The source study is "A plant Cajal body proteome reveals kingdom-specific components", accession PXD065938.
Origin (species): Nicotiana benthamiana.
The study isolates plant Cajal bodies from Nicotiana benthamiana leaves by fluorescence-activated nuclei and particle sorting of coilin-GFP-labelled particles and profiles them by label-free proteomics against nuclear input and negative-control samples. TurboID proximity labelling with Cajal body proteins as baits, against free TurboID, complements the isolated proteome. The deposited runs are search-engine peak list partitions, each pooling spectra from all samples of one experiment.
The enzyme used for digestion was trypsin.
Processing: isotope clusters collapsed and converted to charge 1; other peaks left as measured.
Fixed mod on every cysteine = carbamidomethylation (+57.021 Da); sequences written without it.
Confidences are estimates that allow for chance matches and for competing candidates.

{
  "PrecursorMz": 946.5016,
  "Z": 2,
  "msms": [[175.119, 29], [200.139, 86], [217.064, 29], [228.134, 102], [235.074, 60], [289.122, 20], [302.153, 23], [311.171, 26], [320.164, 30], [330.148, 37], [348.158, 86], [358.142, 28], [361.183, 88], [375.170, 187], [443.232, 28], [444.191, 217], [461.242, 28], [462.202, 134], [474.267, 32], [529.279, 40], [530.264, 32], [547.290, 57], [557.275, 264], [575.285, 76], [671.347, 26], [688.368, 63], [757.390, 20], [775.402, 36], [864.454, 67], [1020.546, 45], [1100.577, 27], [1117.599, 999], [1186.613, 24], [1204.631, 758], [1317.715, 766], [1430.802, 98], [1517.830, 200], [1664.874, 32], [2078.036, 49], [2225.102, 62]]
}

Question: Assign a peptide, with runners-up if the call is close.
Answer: NIM[+15.9949]SILSPGVNYLIGER [0.99]

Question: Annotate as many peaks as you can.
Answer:
  175.119 y1
  200.139 a2
  217.064 internal-M[+15.9949]S-H2O
  228.134 b2
  235.074 internal-M[+15.9949]S
  311.171 b3-CH4SO
  330.148 internal-IM[+15.9949]S-H2O
  348.158 internal-IM[+15.9949]S
  358.142 b3-NH3
  361.183 y3
  375.170 b3
  444.191 b4-H2O
  461.242 internal-IM[+15.9949]SI
  462.202 b4
  474.267 y4
  547.290 a5
  557.275 b5-H2O
  575.285 b5
  671.347 b6-NH3
  688.368 b6
  757.390 b7-H2O
  775.402 b7
  864.454 y7
  1020.546 y9
  1100.577 y10-NH3
  1117.599 y10
  1186.613 y11-H2O
  1204.631 y11
  1317.715 y12
  1430.802 y13
  1517.830 y14
  1664.874 y15